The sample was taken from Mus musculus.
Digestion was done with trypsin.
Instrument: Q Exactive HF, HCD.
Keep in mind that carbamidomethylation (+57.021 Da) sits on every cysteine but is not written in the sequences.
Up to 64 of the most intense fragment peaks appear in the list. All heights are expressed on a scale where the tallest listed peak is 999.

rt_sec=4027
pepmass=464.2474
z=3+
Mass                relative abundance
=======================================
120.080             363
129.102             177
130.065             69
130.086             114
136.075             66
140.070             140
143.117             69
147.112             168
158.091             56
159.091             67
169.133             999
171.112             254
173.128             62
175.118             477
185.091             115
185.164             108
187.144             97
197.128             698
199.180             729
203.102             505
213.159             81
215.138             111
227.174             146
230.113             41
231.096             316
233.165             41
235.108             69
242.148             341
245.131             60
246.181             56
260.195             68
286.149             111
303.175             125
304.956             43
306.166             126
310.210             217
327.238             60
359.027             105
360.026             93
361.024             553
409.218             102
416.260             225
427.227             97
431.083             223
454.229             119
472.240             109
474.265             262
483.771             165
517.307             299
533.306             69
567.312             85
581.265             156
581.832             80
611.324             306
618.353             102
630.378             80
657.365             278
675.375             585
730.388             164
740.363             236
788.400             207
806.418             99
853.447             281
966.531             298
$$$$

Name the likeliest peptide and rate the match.
TELGALMGTTLQR (prob. 0.99)

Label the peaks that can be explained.
175.118	y_1
303.175	y_2
416.260	y_3
517.307	y_4
618.353	y_5
675.375	y_6
806.418	y_7
231.096	b_2
472.240	b_5
158.091	y_1-NH3
286.149	y_2-NH3
657.365	y_6-H2O
788.400	y_7-H2O
454.229	b_5-H2O
567.312	b_6-H2O
203.102	a_2
242.148	int(LGA)

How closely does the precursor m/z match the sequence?
Since the calculated m/z is 464.2501, the error works out to -5.9 ppm.

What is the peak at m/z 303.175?
m/z 303.175 corresponds to y_2, i.e. the last 2 residues (QR), charge 1+.

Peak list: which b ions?
b2 and b5.